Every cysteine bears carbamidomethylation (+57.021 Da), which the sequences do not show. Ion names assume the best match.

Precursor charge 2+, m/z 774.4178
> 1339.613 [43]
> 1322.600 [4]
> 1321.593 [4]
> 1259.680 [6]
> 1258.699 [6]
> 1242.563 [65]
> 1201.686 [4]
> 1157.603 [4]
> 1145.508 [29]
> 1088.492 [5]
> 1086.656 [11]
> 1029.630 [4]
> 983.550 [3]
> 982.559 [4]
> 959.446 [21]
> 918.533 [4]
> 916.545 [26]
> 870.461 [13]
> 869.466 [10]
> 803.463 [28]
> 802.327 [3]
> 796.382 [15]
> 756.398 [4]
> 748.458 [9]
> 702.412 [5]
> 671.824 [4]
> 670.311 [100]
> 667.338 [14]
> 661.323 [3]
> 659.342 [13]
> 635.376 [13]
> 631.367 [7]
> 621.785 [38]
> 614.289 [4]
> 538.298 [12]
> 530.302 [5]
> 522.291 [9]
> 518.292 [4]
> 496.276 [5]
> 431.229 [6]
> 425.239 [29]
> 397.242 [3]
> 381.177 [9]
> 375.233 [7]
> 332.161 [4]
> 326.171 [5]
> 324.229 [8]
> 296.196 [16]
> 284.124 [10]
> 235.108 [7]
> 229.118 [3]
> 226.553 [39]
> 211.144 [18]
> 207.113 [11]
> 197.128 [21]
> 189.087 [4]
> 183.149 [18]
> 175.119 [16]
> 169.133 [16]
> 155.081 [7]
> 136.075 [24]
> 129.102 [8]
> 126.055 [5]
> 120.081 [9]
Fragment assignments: 175.119 y1 +R | 518.292 y4 +ETI | 702.412 y6 +AL | 803.463 y7 +T | 916.545 y8 +I | 1029.630 y9 +L | 1086.656 y10 +G | 1201.686 y11 +D | 1258.699 y12 +G | 189.087 b2 +ST
Sequences that fit:
#1 STTGDGLITALETIR - 0.90
Modifications: none; Chemical formula: C65H114N18O25; Calculated monoisotopic mass: 1546.8203 Da; Precursor error: +0.5 ppm; Matched intensity: 12%; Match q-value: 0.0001; Source protein: Phosphoglucosamine mutase (glmM, H9UDB5); Location: 323-337; Measured neutral mass: 1546.821 Da
Looks chimeric with: YAPVVEPILPPGEYEEYSLR/3 at m/z 774.39, with 235.108 b2 | 332.161 b3 | 375.233 y3 | 431.229 b4 | 538.298 y4 | 659.342 b6 | 667.338 y5 | 796.382 y6 | 959.446 y7 | 982.559 b9 | 1088.492 y8 | 1145.508 y9 | 1242.563 y10 | 1339.613 y11

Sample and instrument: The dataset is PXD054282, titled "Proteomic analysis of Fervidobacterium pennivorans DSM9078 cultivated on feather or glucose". The sample is from Fervidobacterium pennivorans DSM 9078. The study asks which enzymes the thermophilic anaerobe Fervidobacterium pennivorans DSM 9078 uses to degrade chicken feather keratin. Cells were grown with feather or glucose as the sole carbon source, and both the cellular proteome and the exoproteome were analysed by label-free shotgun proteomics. Sample conditions: strain: DSM 9078; genome: CP003260. Proteolysis: trypsin. Spectra were acquired on Orbitrap Exploris 480.